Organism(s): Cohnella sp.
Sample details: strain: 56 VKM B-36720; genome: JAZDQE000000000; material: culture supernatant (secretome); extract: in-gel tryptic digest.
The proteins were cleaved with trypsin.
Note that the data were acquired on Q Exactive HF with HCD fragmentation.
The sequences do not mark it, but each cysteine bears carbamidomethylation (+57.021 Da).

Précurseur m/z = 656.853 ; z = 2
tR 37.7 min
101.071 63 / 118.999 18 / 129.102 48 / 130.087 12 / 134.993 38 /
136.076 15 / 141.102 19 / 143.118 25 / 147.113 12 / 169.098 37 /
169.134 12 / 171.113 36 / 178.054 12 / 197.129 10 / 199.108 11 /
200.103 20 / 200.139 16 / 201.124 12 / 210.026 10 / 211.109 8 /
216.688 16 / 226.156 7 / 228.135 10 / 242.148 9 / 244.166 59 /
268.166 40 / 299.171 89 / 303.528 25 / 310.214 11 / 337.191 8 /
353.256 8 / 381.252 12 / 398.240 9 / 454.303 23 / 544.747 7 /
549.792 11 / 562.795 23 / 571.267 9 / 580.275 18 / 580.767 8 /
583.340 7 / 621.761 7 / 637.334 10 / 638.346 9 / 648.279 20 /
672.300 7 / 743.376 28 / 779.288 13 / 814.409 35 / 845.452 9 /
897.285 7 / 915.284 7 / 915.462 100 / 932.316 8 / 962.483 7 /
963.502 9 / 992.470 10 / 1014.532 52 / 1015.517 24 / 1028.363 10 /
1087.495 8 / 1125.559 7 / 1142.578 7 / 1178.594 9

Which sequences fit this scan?
VAQVTACEPIPK
Confidence: 0.99

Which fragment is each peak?
Q immonium 101.07; y1-H2O 129.10; y1-NH3 130.09; a2 143.12; y1 147.11; b2 171.11; internal-AQ 200.10; internal-QV-CO 200.14; internal-VT 201.12; y2-H2O 226.16; internal-QV 228.14; y2 244.17; b3 299.17; b4 398.24; y4 454.30; y10-H2O 2+ 562.80; y5 583.34; y6 743.38; y7 814.41; y8 915.46; y9 1014.53; y10-NH3 1125.56; y10 1142.58

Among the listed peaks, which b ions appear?
b2, b3 and b4.

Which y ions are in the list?
y1, y2, y4, y5, y6, y7, y8, y9 and y10.

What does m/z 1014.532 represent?
At m/z 1014.532: y9, corresponding to the last 9 residues (VTACEPIPK), charge 1+.

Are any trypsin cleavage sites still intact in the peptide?
It has none.